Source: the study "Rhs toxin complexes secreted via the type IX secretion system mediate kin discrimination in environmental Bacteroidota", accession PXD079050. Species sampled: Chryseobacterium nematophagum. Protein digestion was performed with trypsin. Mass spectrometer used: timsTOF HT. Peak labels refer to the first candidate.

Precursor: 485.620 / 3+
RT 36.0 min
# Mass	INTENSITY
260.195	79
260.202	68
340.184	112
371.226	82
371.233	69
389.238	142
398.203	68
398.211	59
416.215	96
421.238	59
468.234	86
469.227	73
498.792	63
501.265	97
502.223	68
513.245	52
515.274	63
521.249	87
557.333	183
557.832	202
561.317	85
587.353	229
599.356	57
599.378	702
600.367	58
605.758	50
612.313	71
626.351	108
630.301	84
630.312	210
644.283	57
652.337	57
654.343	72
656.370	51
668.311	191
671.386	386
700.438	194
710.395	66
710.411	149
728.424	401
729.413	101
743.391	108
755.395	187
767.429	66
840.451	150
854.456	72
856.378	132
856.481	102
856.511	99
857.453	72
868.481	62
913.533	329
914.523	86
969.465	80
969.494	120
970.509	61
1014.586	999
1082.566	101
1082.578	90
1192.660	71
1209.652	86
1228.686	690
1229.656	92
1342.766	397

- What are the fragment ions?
  260.195 → y2 +IK
389.238 → y3 +E
599.378 → y5 +PI
728.424 → y6 +E
856.511 → y7 +K
913.533 → y8 +G
1014.586 → y9 +T
557.333 → y10^2 +V
1228.686 → y11 +D
671.386 → y12^2 +I
856.481 → b8
371.226 → y3-18
498.792 → y9-18^2
710.411 → b7-17
416.215 → internal TGKE
557.832 → y10^2+i

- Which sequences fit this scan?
  IIDVTGKEPIEIK (99%)

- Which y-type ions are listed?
  y2, y3, y5, y6, y7, y8, y9, y10, y11 and y12.

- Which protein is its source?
  2,3,4,5-tetrahydropyridine-2,6-dicarboxylate N-succinyltransferase (D1632_10900, A0A3M7LCY1), residues 203 to 215 (not unique: other genes encoding it, 1).

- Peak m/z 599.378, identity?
  That's y5 at m/z 599.378, in other words the last 5 residues (PIEIK), charge 1+.

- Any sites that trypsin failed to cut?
  1; cleavage was missed after K7.